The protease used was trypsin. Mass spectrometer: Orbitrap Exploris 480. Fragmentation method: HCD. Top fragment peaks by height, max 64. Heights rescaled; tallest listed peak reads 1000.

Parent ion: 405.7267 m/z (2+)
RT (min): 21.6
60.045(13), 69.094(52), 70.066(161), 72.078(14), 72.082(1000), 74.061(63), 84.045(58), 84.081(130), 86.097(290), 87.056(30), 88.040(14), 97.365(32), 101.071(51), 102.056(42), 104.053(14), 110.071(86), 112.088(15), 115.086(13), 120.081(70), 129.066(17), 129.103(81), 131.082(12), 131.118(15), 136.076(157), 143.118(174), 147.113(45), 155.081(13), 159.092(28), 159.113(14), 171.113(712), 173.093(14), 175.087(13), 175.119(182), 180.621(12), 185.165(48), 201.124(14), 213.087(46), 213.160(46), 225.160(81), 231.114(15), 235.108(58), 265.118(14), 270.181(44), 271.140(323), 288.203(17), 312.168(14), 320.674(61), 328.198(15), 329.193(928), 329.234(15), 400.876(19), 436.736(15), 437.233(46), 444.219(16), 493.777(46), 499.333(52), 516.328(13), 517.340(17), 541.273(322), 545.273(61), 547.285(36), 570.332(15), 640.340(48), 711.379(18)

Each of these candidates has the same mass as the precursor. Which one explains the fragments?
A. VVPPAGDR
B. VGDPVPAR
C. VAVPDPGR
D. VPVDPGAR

The answer is VAVPDPGR, option C. The b and y ions that match come to 2 for A, 2 for B, 10 for C and 2 for D.

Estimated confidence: confident
Fragment annotation: imm P at 70.066 | imm V at 72.082 | imm D at 88.040 | imm R-NH3 at 112.088 | a2 at 143.118 | int PG at 155.081 | b2 at 171.113 | y1 at 175.119 | int PD at 213.087 | b3 at 270.181 | y5²⁺ at 271.140 | y3-NH3 at 312.168 | y6²⁺ at 320.674 | y3 at 329.193 | y4 at 444.219 | y5 at 541.273 | y6 at 640.340 | y7 at 711.379